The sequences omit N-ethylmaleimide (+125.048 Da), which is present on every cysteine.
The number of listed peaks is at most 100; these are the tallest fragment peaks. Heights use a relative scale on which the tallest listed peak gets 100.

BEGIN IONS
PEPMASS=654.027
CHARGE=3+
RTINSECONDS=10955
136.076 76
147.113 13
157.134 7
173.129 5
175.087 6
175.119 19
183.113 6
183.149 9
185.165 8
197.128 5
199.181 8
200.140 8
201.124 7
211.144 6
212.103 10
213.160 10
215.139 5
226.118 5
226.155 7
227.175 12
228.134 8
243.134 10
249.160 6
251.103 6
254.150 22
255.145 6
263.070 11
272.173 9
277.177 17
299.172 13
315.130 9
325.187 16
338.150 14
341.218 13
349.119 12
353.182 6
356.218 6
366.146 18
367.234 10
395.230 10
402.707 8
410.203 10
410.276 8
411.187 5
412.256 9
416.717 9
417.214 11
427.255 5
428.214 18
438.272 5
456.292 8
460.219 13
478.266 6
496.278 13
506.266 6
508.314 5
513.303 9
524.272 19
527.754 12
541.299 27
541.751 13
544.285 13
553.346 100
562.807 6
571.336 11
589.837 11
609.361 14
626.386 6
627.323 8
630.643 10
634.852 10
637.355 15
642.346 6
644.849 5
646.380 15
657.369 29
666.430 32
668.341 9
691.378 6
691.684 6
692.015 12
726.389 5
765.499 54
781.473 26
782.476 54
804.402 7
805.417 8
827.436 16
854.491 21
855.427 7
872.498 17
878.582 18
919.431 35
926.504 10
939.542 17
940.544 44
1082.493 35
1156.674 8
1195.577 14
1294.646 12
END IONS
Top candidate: RTTNAIM[Oxidation]DYIVLPALPR [0.99]
PTMs: oxidation on M7; Calculated monoisotopic mass: 1959.0612 Da; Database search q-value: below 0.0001; Protein's organism: Drosophila melanogaster; Stretches of unproven order: R1-A5, A14-L15
Fragment assignments: 136.076 -> imm Y, 175.119 -> y1, 255.145 -> y2-NH3, 272.173 -> y2, 277.177 -> y5++, 299.172 -> int. NAI, 402.707 -> b7++, 456.292 -> y4, 460.219 -> b8++, 541.751 -> b9++, 544.285 -> b5, 553.346 -> y5, 657.369 -> b6, 666.430 -> y6, 765.499 -> y7, 804.402 -> b7, 855.427 -> b8-CH4SO, 878.582 -> y8, 919.431 -> b8, 1082.493 -> b9, 1156.674 -> y10, 1195.577 -> b10, 1294.646 -> b11

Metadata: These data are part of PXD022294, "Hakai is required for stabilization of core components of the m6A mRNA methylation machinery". The sample comes from Drosophila melanogaster. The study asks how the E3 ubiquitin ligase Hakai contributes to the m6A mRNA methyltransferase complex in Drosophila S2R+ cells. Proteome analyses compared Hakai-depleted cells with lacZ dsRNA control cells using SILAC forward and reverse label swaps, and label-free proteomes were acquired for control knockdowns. Experimental condition: strain: S2R+; material: cells; genotype: control knockdown (lacZ dsRNA). Protein digestion was performed with trypsin. The instrument in this experiment was Q Exactive Plus; ions were fragmented by HCD.